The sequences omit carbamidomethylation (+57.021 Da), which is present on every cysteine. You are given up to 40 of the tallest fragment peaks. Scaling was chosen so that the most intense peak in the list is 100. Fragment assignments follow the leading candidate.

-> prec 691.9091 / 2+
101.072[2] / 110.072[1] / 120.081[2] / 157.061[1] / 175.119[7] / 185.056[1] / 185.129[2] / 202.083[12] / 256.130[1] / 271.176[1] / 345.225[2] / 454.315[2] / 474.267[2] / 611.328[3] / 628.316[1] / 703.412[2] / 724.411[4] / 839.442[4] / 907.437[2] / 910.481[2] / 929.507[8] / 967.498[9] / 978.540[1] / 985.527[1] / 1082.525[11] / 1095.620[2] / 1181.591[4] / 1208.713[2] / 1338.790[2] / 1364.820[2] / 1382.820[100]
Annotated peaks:
| m/z | ion |
|---|---|
| 175.119 | y1 +R |
| 703.412 | y7 |
| 929.507 | y9 +PE |
| 185.129 | b2 +LA |
| 454.315 | b4 +LR |
| 1095.620 | b11 |
| 1208.713 | b12 +L |
| 271.176 | y2-NH3 |
| 978.540 | b10-H2O |
| 1382.820 | parent |
Match: LALRPEGTASVLR (confidence 90%)
Modifications: none; Formula: C60H107N19O18; Calculated mass: 1381.8041 Da; Mass error: -0.4 ppm; Matched intensity: 64%; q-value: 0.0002; Source protein: Histidine--tRNA ligase (hisS, A0ABY3ZAT1); Organism: Streptomyces rimosus; Order not fixed by the main ion series: L1-A2, L3-R4, P5-E6, G7-V11

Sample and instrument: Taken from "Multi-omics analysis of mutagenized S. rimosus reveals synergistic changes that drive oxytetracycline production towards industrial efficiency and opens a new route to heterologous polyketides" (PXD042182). Taxonomy: Streptomyces rimosus subsp. rimosus. Sample conditions: material: cells. Digested with trypsin. MS used: Q Exactive HF. The peak lists were processed by MaxQuant, which moves fragments of known charge to their 1+ m/z.